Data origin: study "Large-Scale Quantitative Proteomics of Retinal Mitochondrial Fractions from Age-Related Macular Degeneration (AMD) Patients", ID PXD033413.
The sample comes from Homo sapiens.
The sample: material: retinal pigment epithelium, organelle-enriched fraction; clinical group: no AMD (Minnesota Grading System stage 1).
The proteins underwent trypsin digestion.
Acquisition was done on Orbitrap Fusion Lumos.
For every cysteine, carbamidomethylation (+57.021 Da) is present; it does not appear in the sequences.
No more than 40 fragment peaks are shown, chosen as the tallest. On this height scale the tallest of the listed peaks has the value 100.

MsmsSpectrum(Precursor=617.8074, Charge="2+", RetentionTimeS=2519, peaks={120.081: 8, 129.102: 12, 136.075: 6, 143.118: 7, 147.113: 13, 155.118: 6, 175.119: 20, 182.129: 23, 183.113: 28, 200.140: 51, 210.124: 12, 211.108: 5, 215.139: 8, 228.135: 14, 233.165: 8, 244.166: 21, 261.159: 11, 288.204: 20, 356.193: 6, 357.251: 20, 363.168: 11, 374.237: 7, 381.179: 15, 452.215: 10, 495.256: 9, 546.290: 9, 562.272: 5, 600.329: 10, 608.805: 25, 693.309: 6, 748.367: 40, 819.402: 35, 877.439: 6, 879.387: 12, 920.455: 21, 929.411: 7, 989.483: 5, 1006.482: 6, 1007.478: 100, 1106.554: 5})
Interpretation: QVSTAMAEEIR
Match confidence: 99%
Close rivals: none
Explained intensity: 59% | Backbone bonds with an ion: 8 of 10 | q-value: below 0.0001 | Source protein: Mitofusin-2 (MFN2, O95140) | Organism: Homo sapiens | Observed mass: 1233.600 Da | Stretches of unproven order: M6-A7
Fragment ions: 175.12 [y1], 200.14 [a2], 210.12 [b2-H2O], 211.11 [b2-NH3], 228.14 [b2], 288.20 [y2], 452.22 [y8-NH3²⁺], 546.29 [y4], 608.81 [precursor-H2O²⁺], 748.37 [y6], 819.40 [y7], 920.46 [y8], 929.41 [b9-H2O], 989.48 [y9-H2O], 1007.48 [y9], 1106.55 [y10]